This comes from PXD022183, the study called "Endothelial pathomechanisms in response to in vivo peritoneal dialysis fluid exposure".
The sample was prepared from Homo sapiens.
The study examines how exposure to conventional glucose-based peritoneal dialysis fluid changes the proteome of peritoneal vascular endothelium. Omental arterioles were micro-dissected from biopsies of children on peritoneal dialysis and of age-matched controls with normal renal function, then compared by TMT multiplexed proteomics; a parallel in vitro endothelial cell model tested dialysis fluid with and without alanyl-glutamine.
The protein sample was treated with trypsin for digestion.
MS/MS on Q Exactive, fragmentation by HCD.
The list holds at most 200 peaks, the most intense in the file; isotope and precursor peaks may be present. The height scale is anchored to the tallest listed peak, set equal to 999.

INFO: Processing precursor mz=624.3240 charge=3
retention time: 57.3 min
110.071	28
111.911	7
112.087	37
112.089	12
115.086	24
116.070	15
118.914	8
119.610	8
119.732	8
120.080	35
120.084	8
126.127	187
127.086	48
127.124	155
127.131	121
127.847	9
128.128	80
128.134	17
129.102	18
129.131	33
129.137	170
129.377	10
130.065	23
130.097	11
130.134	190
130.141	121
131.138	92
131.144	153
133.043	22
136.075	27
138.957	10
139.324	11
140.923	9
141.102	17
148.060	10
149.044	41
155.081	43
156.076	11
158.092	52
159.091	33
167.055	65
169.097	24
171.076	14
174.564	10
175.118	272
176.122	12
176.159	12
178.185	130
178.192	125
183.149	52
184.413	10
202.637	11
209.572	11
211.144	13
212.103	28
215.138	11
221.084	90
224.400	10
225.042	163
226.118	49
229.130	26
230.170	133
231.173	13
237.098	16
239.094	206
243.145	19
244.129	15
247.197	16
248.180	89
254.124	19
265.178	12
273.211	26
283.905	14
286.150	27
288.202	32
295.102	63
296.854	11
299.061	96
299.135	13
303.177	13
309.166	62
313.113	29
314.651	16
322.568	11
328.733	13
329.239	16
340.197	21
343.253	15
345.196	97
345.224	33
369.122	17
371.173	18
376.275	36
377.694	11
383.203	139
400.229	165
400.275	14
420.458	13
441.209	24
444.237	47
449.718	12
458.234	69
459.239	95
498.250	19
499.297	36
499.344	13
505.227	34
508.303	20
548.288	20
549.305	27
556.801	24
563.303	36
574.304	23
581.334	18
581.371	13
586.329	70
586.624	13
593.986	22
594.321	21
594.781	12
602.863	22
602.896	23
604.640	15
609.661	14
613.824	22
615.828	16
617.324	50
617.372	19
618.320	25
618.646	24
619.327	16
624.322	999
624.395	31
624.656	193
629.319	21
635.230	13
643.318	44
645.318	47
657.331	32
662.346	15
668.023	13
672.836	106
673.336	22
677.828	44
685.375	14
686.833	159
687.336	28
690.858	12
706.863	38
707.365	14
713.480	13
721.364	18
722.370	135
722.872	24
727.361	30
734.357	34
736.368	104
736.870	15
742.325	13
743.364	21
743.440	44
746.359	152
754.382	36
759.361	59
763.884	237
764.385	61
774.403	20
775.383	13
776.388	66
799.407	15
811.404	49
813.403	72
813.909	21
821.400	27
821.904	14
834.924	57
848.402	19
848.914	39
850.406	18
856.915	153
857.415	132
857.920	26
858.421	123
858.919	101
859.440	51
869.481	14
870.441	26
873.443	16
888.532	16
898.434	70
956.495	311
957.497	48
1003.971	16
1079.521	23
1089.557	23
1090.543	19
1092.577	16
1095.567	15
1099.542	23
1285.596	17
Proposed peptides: {"[TMT6plex]-DNWNRPIC[Carbamidomethyl]SVPGAR": 0.99}
Formula: C77[13C]4H128N25[15N]O23S | Calculated mass: 1869.9471 Da | Mass error: +1.6 ppm | Bond coverage: 13 of 13 | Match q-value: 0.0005 | Source protein: Serine palmitoyltransferase 2 (SPTLC2, O15270) | Position in protein: 132-145 | Neutral mass: 1869.950 Da | Order not fixed by the main ion series: none
Marked peaks: 112.087 imm. R-NH3; 126.127 reporter; 127.086 internal PG-CO; 127.124 reporter; 127.131 reporter; 128.128 reporter; 128.134 reporter; 129.131 reporter; 129.137 reporter; 130.134 reporter; 130.141 reporter; 131.138 reporter; 131.144 reporter; 133.043 imm. C(cam); 155.081 internal PG; 158.092 y1-NH3; 159.091 imm. W; 175.118 y1; 176.122 y1 M+1; 183.149 internal PI-CO; 211.144 internal PI; 226.118 internal PGA; 229.130 y2-NH3; 230.170 cleaved tag; 231.173 cleaved tag M+1; 286.150 y3-NH3; 303.177 y3; 345.196 b1; 371.173 internal PIC[Carbamidomethyl]; 383.203 y4-NH3; 400.229 y4; 449.718 b5-NH3²⁺; 458.234 b5²⁺; 459.239 b2; 498.250 b6-NH3²⁺; 499.297 y5; 548.288 y10-NH3²⁺; 556.801 y10²⁺; 563.303 b7²⁺; 586.329 y6; 613.824 y11²⁺; 617.324 a3; 618.646 parent-NH3³⁺; 624.322 parent³⁺; 624.656 parent³⁺ M+1; 643.318 b8²⁺; 645.318 b3; 677.828 b9-H2O²⁺; 686.833 b9²⁺; 687.336 b9²⁺ M+1; 706.863 y12²⁺; 707.365 y12²⁺ M+1; 727.361 b10-H2O²⁺; 736.368 b10²⁺; 736.870 b10²⁺ M+1; 746.359 y7; 759.361 b4; 763.884 y13²⁺; 764.385 y13²⁺ M+1; 776.388 b11-NH3²⁺; 813.403 b12²⁺; 813.909 b12²⁺ M+1; 848.914 b13²⁺; 859.440 y8; 898.434 b5-NH3; 956.495 y9; 957.497 y9 M+1; 1095.567 y10-NH3